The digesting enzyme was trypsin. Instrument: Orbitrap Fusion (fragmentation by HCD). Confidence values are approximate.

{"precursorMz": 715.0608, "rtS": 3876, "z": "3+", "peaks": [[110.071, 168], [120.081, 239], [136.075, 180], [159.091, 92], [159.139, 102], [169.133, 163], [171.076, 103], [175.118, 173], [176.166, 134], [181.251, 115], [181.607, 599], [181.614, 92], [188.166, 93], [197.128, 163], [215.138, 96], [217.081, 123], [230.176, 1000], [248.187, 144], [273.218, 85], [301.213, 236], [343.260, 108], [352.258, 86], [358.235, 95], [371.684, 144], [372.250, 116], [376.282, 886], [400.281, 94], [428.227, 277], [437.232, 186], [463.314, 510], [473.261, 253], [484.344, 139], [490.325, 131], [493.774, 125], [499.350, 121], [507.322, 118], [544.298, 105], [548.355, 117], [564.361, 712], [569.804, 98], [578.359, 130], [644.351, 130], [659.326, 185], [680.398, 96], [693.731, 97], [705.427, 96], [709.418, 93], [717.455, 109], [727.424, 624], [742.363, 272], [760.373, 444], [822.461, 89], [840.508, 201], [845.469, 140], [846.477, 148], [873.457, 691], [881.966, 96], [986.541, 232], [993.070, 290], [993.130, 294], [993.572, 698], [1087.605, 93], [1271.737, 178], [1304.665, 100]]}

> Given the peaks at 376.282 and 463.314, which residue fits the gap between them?
The interval measures 87.032 and matches serine (S), residue mass 87.032.

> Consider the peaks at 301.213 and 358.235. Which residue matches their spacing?
A difference of 57.022 is observed; it matches glycine (G), residue mass 57.021.

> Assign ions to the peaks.
Imm-Y = 136.075, a1 = 273.218, b1 = 301.213, b2 = 358.235, y1 = 376.282, y2 = 463.314, b3 = 473.261, y3 = 564.361, b5 = 659.326, y4-H2O = 709.418, y4 = 727.424, b6-H2O = 742.363, b6 = 760.373, y5 = 840.508, a7 = 845.469, a7 isotope = 846.477, b7 = 873.457, b8 = 986.541, b9 = 1087.605

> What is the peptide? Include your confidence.
(tmt)-AGN(deam)GETILTSELYTSK(tmt), 99%

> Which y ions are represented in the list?
y1, y2, y3, y4 and y5.

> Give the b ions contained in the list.
b1, b2, b3, b5, b6, b7, b8 and b9.